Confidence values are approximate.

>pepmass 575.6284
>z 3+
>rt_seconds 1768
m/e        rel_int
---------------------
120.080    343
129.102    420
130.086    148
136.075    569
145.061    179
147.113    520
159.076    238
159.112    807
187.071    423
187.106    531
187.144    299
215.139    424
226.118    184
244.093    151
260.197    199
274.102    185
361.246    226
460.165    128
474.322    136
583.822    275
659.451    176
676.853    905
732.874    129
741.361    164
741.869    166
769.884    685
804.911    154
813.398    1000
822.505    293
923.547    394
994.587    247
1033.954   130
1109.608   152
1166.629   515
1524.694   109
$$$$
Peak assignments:
y1+ +K 147.113
y2+ +L 260.197
y3+ +T 361.246
y4+ +L 474.322
y6+ +GK 659.451
y7+ +Y 822.505
y8+ +T 923.547
y9+ +A 994.587
y10+ +D 1109.608
y11+ +G 1166.629
y11++ 583.822
y13++ +GE 676.853
y14++ +E 741.361
y15++ +G 769.884
y16++ +S 813.398
b2+ +VS 187.106
y1-H2O+ 129.102
y1-NH3+ 130.086
y14-NH3++ 732.874
b3-H2O+ 226.118
a2+ 159.112
SG internal 145.061
GE-CO internal 159.076
GE internal 187.071
LT-CO internal 187.144
LT internal 215.139
GEG internal 244.093
SGE internal 274.102
Imm-Y 136.075
y14++ isotope 741.869
Peptide: VSGEGEGDATYGKLTLK - secure, 99%
Modified residues: none
Molecular formula: C74H121N19O28
Calculated mass: 1723.8628 Da
Precursor mass error: +0.3 ppm
Organism: Aequorea victoria
Cleavage: one end was not made by the enzyme
Order not shown by the fragments: G5-E6, G12-K13

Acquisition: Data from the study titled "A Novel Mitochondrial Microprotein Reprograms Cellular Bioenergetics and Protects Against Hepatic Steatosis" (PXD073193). Derived from Homo sapiens. Experimental condition: extract: immunoprecipitate, in-gel tryptic digest. Protease for the digest: trypsin. The instrument in this experiment was Orbitrap Exploris 480; ions were fragmented by HCD.